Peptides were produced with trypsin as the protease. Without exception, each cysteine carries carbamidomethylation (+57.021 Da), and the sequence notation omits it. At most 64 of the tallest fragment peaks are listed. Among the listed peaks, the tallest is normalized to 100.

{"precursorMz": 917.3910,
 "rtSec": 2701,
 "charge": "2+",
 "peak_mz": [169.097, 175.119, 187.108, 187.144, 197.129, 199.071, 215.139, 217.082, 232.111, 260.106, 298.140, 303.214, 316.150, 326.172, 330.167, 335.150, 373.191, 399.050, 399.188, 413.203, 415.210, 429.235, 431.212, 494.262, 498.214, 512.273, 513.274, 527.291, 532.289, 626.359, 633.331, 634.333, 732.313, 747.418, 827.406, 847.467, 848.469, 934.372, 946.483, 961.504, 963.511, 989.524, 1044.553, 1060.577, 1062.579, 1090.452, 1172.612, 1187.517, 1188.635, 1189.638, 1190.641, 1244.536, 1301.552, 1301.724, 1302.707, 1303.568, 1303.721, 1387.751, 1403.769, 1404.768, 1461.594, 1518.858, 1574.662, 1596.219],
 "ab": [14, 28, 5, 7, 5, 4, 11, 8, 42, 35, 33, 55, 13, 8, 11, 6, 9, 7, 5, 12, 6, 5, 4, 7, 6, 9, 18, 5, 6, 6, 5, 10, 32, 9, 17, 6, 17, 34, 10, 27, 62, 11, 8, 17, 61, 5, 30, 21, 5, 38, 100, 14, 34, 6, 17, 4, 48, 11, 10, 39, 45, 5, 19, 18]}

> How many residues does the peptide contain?
Its length is 16 residues.

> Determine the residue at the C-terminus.
R, that is, arginine.

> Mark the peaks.
y1 = 175.119, y2 = 335.150, y3 = 498.214, y5 = 732.313, y7 = 934.372, y10 = 1187.517, y11 = 1244.536, y12 = 1301.552, y13 = 1461.594, y14 = 1574.662, b2 = 260.106, b3 = 373.191, a2 = 232.111

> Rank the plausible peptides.
CVICGGPGVSDAYYCR
Chance of being right: 99%
Apparently also in the isolation window: VSELTIQVNTLTNDKR, charge 2, m/z 916.00; its peaks: b2 = 187.108, y2 = 303.214, b3 = 316.150, b4 = 429.235, y5 = 633.331, y7 = 847.467, y8 = 961.504, y9 = 1060.577, y10 = 1188.635, y11 = 1301.724